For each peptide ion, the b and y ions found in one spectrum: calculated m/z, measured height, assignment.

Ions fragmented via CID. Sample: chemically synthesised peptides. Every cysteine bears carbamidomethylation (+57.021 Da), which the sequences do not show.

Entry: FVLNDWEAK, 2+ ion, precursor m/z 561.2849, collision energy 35
- 875.4258 / 100 y7
- 762.3417 / 26 y6
- 247.1441 / 24 b2
- 533.2719 / 18 y4
- 648.2988 / 7 y5
- 438.2165 / 7 y7(2+)
- 589.2980 / 6 b5
- 904.4199 / 5 b7
- 487.7507 / 5 y8(2+)
- 360.2282 / 5 b3
- 975.4570 / 4 b8
- 218.1499 / 3 y2
- 474.2711 / 3 b4
- 347.1925 / 3 y3
- 974.4942 / 2 y8
- 775.3774 / 1 b6
- 267.1396 / 1 y4(2+)

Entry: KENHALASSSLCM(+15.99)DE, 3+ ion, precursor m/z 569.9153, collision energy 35
- 723.3292 / 100 b13(2+)
- 780.8427 / 89 b14(2+)
- 649.8115 / 59 b12(2+)
- 263.0874 / 18 y2
- 410.1228 / 14 y3
- 513.2542 / 14 b10(2+)
- 382.7061 / 10 b7(2+)
- 426.2221 / 7 b8(2+)
- 469.7382 / 6 b9(2+)
- 347.1876 / 5 b6(2+)
- 509.2467 / 4 b4
- 683.2375 / 3 y5
- 764.4050 / 3 b7
- 770.2695 / 3 y6
- 790.3218 / 3 y14(2+)
- 693.3679 / 2 b6
- 944.3336 / 2 y8
- 857.3016 / 2 y7
- 290.6455 / 2 b5(2+)
- 580.2838 / 2 b5
- 1015.3707 / 1 y9
- 668.7791 / 1 y12(2+)
- 851.4370 / 1 b8
- 938.4690 / 1 b9
- 1025.5011 / 1 b10
- 258.1448 / 1 b2
- 255.1270 / 1 b4(2+)
- 372.1878 / 1 b3
- 1128.4547 / 1 y10
- 1138.5851 / 1 b11
- 569.7962 / 1 b11(2+)
- 570.1534 / 1 y4
- 1199.4918 / 1 y11

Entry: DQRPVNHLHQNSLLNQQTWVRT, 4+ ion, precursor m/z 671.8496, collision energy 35
- 826.9344 / 100 b14(2+)
- 770.7211 / 97 b19(3+)
- 708.6946 / 97 b18(3+)
- 662.3621 / 55 y5
- 883.9559 / 55 b15(2+)
- 855.7776 / 53 b21(3+)
- 589.6397 / 51 b15(3+)
- 659.0134 / 48 y16(3+)
- 561.3143 / 47 y4
- 790.4206 / 38 y6
- 947.9852 / 30 b16(2+)
- 276.1666 / 25 y2
- 375.2350 / 24 y3
- 857.1213 / 23 y21(3+)
- 513.9307 / 20 b13(3+)
- 516.7647 / 17 y8(2+)
- 762.4014 / 16 y19(3+)
- 551.6254 / 14 b14(3+)
- 613.3129 / 14 b10(2+)
- 613.3271 / 14 y15(3+)
- 1012.0145 / 12 b17(2+)
- 794.4155 / 12 y13(2+)
- 573.3067 / 12 y9(2+)
- 596.3151 / 11 b5
- 476.2360 / 11 b12(3+)
- 918.4792 / 10 y7
- 697.0277 / 9 y17(3+)
- 1032.5221 / 9 y8
- 713.8503 / 8 b12(2+)
- 629.8488 / 8 y10(2+)
- 919.4870 / 6 y15(2+)
- 459.7432 / 6 y7(2+)
- 814.4351 / 6 y20(3+)
- 1062.5383 / 5 b18(2+)
- 395.7140 / 5 y6(2+)
- 549.2836 / 4 b9(2+)
- 730.3862 / 4 y12(2+)
- 575.6324 / 4 y14(3+)
- 710.3580 / 4 b6
- 960.5010 / 3 b8
- 847.4169 / 3 b7
- 862.9450 / 3 y14(2+)
- 803.7439 / 3 b20(3+)
- 424.2121 / 3 b7(2+)
- 400.1939 / 2 b3
- 1145.6062 / 2 y9
- 447.2253 / 2 b11(3+)
- 480.7541 / 2 b8(2+)
- 497.2467 / 2 b4
- 1045.0380 / 2 y17(2+)
- 281.1608 / 2 y4(2+)
- 1155.5780 / 1 b19(2+)
- 1097.5599 / 1 b9
- 283.1438 / 1 b7(3+)
- 244.0928 / 1 b2
- 409.2110 / 1 b10(3+)
- 249.1270 / 1 b4(2+)
- 1094.5721 / 1 y18(2+)
- 366.5248 / 1 b9(3+)
- 1225.6185 / 1 b10
- 1205.1122 / 1 b20(2+)
- 1339.6614 / 1 b11
- 673.3647 / 1 y11(2+)
- 1258.6902 / 1 y10
- 670.3344 / 1 b11(2+)
- 1426.6935 / 1 b12
- 188.1212 / 1 y3(2+)

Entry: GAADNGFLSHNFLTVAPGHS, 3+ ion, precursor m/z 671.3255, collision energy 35
- 397.1830 / 100 y4
- 763.8912 / 91 y14(2+)
- 468.2201 / 79 y5
- 808.3968 / 65 b16(2+)
- 723.3441 / 50 b14(2+)
- 616.2782 / 46 b12(2+)
- 567.2885 / 45 y6
- 781.4203 / 29 y8
- 772.8782 / 23 b15(2+)
- 906.9368 / 18 y17(2+)
- 849.4233 / 16 y16(2+)
- 792.4019 / 16 y15(2+)
- 942.4554 / 14 y18(2+)
- 633.8149 / 14 y12(2+)
- 690.3569 / 12 y13(2+)
- 590.2989 / 8 y11(2+)
- 928.4887 / 6 y9
- 243.1088 / 6 y2
- 746.3468 / 6 b8
- 542.7440 / 4 b11(2+)
- 1231.5491 / 4 b12
- 315.1299 / 4 b4
- 977.9739 / 3 y19(2+)
- 1344.6332 / 3 b13
- 1084.4806 / 3 b11
- 300.1302 / 3 y3
- 334.6718 / 3 y7(2+)
- 429.1729 / 3 b5
- 833.3788 / 2 b9
- 391.2138 / 2 y8(2+)
- 486.1943 / 2 b6
- 970.4377 / 2 b10
- 953.9634 / 2 b19(2+)
- 885.4339 / 1 b18(2+)
- 284.1479 / 1 y6(2+)
- 485.7225 / 1 b10(2+)
- 1042.5316 / 1 y10
- 464.7480 / 1 y9(2+)
- 1445.6808 / 1 b14
- 200.1030 / 1 b3
- 1179.5906 / 1 y11
- 1379.7067 / 1 y13
- 199.0951 / 1 y4(2+)

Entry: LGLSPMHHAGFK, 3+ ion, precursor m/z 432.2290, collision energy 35
- 562.7871 / 100 y10(2+)
- 591.2979 / 93 y11(2+)
- 506.2451 / 44 y9(2+)
- 462.7291 / 32 y8(2+)
- 171.1128 / 12 b2
- 414.2027 / 4 y7(2+)
- 284.1969 / 3 b3
- 371.2289 / 3 b4
- 422.2398 / 3 y4
- 559.2987 / 3 y5
- 348.6824 / 2 y6(2+)
- 574.7871 / 2 b11(2+)
- 696.3576 / 2 y6
- 280.1530 / 2 y5(2+)
- 351.2027 / 1 y3
- 368.6942 / 1 b7(2+)
- 924.4509 / 1 y8
- 472.7422 / 1 b9(2+)
- 736.3810 / 1 b7
- 468.2816 / 1 b5
- 501.2529 / 1 b10(2+)
- 147.1128 / 1 y1
- 599.3221 / 1 b6
- 294.1812 / 1 y2
- 827.3981 / 1 y7
- 437.2236 / 1 b8(2+)
- 1001.4985 / 1 b10
- 1011.4829 / 1 y9
- 211.6235 / 1 y4(2+)

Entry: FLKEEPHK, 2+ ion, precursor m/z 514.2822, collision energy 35
- 767.4046 / 100 y6
- 647.3399 / 91 b5
- 881.4516 / 90 b7
- 381.2245 / 74 y3
- 384.2060 / 67 y6(2+)
- 639.3097 / 63 y5
- 440.7480 / 56 y7(2+)
- 441.2294 / 56 b7(2+)
- 261.1598 / 19 b2
- 389.2547 / 11 b3
- 284.1717 / 10 y2
- 880.4887 / 6 y7
- 518.2973 / 5 b4
- 147.1128 / 4 y1
- 320.1585 / 3 y5(2+)
- 744.3926 / 3 b6
- 324.1736 / 1 b5(2+)
- 510.2671 / 1 y4

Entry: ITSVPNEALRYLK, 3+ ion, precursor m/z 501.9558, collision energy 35
- 645.3643 / 100 y11(2+)
- 695.8881 / 23 y12(2+)
- 552.3140 / 12 y9(2+)
- 215.1390 / 8 b2
- 601.8482 / 3 y10(2+)
- 401.2395 / 1 b4
- 382.2449 / 1 y6(2+)
- 692.4454 / 1 y5
- 302.1711 / 1 b3
- 679.3774 / 1 b12(2+)
- 622.8353 / 1 b11(2+)
- 147.1128 / 1 y1
- 1103.6207 / 1 y9
- 741.3777 / 1 b7
- 579.3613 / 1 y4
- 423.2602 / 1 y3
- 541.3036 / 1 b10(2+)
- 260.1969 / 1 y2
- 763.4825 / 1 y6
- 346.7263 / 1 y5(2+)
- 892.5251 / 1 y7
- 503.7876 / 1 y8(2+)
- 612.3351 / 1 b6
- 212.1337 / 1 y3(2+)
- 812.4149 / 1 b8
- 498.2922 / 1 b5
- 1244.6633 / 1 b11
- 290.1843 / 1 y4(2+)

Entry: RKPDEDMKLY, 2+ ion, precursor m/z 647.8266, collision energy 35
- 557.2897 / 100 b9(2+)
- 500.7477 / 27 b8(2+)
- 741.3526 / 19 b6
- 554.3007 / 10 y4
- 872.3931 / 10 b7
- 497.2831 / 10 b4
- 1000.4880 / 9 b8
- 626.3256 / 6 b5
- 798.3702 / 5 y6
- 295.1652 / 5 y2
- 505.7286 / 4 y8(2+)
- 1010.4500 / 3 y8
- 423.2602 / 3 y3
- 436.7002 / 3 b7(2+)
- 285.2033 / 3 b2
- 1113.5721 / 2 b9
- 569.7761 / 1 y9(2+)
- 457.2022 / 1 y7(2+)
- 382.2561 / 1 b3
- 371.1799 / 1 b6(2+)
- 669.3276 / 1 y5
- 313.6665 / 1 b5(2+)
- 182.0812 / 1 y1
- 1138.5449 / 1 y9

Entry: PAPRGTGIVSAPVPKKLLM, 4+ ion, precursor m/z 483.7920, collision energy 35
- 504.2853 / 100 b11(2+)
- 504.3057 / 100 y15(3+)
- 504.3214 / 100 y4
- 729.4691 / 87 y6
- 365.2382 / 72 y6(2+)
- 591.8676 / 56 y11(2+)
- 542.3334 / 53 y10(2+)
- 463.2988 / 49 y8(2+)
- 595.0366 / 45 b18(3+)
- 580.3202 / 37 b6
- 468.7667 / 34 b10(2+)
- 361.8913 / 29 y10(3+)
- 425.2507 / 28 b9(2+)
- 375.7165 / 28 b8(2+)
- 376.2264 / 28 y3
- 169.0972 / 25 b2
- 750.4257 / 22 b8
- 602.3458 / 20 b13(2+)
- 925.5903 / 17 y8
- 632.4164 / 17 y5
- 552.8116 / 11 b12(2+)
- 498.8174 / 10 y9(2+)
- 263.1424 / 9 y2
- 394.9142 / 9 y11(3+)
- 557.3419 / 9 b17(3+)
- 637.3416 / 8 b7
- 290.6637 / 8 b6(2+)
- 676.9203 / 7 y13(2+)
- 422.2510 / 6 b4
- 1007.5632 / 6 b11
- 849.4941 / 5 b9
- 150.0583 / 5 y1
- 648.4096 / 4 y12(2+)
- 755.9549 / 3 y15(2+)
- 828.5375 / 3 y7
- 519.6472 / 3 b16(3+)
- 240.1399 / 3 b5(2+)
- 319.1745 / 3 b7(2+)
- 650.8723 / 2 b14(2+)
- 211.4770 / 2 y5(3+)
- 211.6292 / 2 b4(2+)
- 936.5261 / 2 b10
- 556.3394 / 2 y16(3+)
- 276.8507 / 2 y7(3+)
- 835.5092 / 1 b17(2+)
- 309.2016 / 1 y8(3+)
- 1083.6594 / 1 y10
- 996.6274 / 1 y9
- 266.1499 / 1 b3
- 727.4442 / 1 y14(2+)
- 834.0055 / 1 y16(2+)
- 316.7118 / 1 y5(2+)
- 332.8807 / 1 y9(3+)

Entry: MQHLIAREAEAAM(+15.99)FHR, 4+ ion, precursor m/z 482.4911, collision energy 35
- 556.6193 / 100 y14(3+)
- 473.2383 / 41 y12(3+)
- 417.5485 / 18 b11(3+)
- 625.8192 / 13 b11(2+)
- 459.2463 / 13 y3
- 661.3377 / 12 b12(2+)
- 623.3334 / 11 b5
- 510.9330 / 10 y13(3+)
- 590.3006 / 8 b10(2+)
- 199.0863 / 7 b3(2+)
- 709.3539 / 6 y12(2+)
- 606.2817 / 6 y4
- 260.1064 / 6 b2
- 425.7394 / 5 b7(2+)
- 599.3055 / 5 y15(3+)
- 397.1653 / 5 b3
- 439.2029 / 4 y7(2+)
- 617.2933 / 4 y10(2+)
- 652.8118 / 4 y11(2+)
- 312.1703 / 4 b5(2+)
- 312.1779 / 4 y2
- 441.2276 / 3 b12(3+)
- 584.9485 / 3 b15(3+)
- 765.8959 / 3 y13(2+)
- 374.6816 / 3 y6(2+)
- 303.6445 / 3 y4(2+)
- 435.5437 / 3 y11(3+)
- 677.3188 / 2 y5
- 339.1630 / 2 y5(2+)
- 490.2393 / 2 b13(3+)
- 490.2607 / 2 b8(2+)
- 175.1190 / 2 y1
- 734.8554 / 1 b13(2+)
- 359.8309 / 1 y9(3+)
- 350.8553 / 1 b9(3+)
- 230.1268 / 1 y3(2+)
- 850.4716 / 1 b7
- 226.4444 / 1 y5(3+)
- 510.2493 / 1 b4
- 539.2427 / 1 y9(2+)
- 539.2621 / 1 b14(3+)
- 525.7793 / 1 b9(2+)
- 748.3559 / 1 y6
- 327.1762 / 1 b8(3+)
- 284.1620 / 1 b7(3+)
- 293.1377 / 1 y7(3+)
- 877.3985 / 1 y7
- 808.3896 / 1 b14(2+)
- 694.3705 / 1 b6
- 834.4254 / 1 y14(2+)
- 948.4356 / 1 y8
- 1179.5939 / 1 b10
- 1077.4781 / 1 y9

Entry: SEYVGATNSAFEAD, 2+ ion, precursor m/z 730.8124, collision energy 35
- 854.3527 / 100 y8
- 607.2722 / 75 b6
- 982.4113 / 59 y10
- 708.3199 / 32 b7
- 479.2137 / 29 b4
- 1256.5430 / 23 b12
- 753.3050 / 20 y7
- 1081.4796 / 20 y11
- 380.1452 / 19 b3
- 980.4319 / 16 b10
- 1127.5004 / 16 b11
- 481.1929 / 13 y4
- 639.2620 / 13 y6
- 822.3629 / 12 b8
- 909.3948 / 10 b9
- 925.3898 / 8 y9
- 552.2300 / 7 y5
- 334.1245 / 4 y3
- 536.2351 / 4 b5
- 217.0819 / 2 b2
- 1244.5430 / 1 y12
- 1327.5801 / 1 b13
- 205.0819 / 1 y2

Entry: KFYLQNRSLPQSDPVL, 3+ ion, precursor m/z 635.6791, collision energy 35
- 887.4678 / 100 b15(2+)
- 789.4072 / 22 b13(2+)
- 837.9335 / 12 b14(2+)
- 575.8220 / 7 b9(2+)
- 688.3777 / 5 b11(2+)
- 624.3484 / 4 b10(2+)
- 755.3934 / 3 y7
- 328.2231 / 3 y3
- 731.8937 / 3 b12(2+)
- 443.2500 / 2 y4
- 613.3304 / 2 y11(2+)
- 556.3090 / 2 y10(2+)
- 530.2820 / 1 y5
- 231.1703 / 1 y2
- 733.9017 / 1 y13(2+)
- 519.2800 / 1 b8(2+)
- 955.5095 / 1 y9
- 475.7640 / 1 b7(2+)
- 276.1707 / 1 b2
- 439.2340 / 1 b3
- 868.4775 / 1 y8
- 1037.5527 / 1 b8
- 680.3766 / 1 b5
- 340.6920 / 1 b5(2+)
- 950.5207 / 1 b7

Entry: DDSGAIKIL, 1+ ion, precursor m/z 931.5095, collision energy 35
- 800.4149 / 100 b8
- 816.4825 / 16 y8
- 701.4556 / 14 y7
- 559.2358 / 13 b6
- 687.3308 / 13 b7
- 446.1518 / 7 b5
- 373.2809 / 5 y3
- 486.3650 / 4 y4
- 614.4236 / 2 y6
- 557.4021 / 1 y5
- 375.1147 / 1 b4
- 318.0932 / 1 b3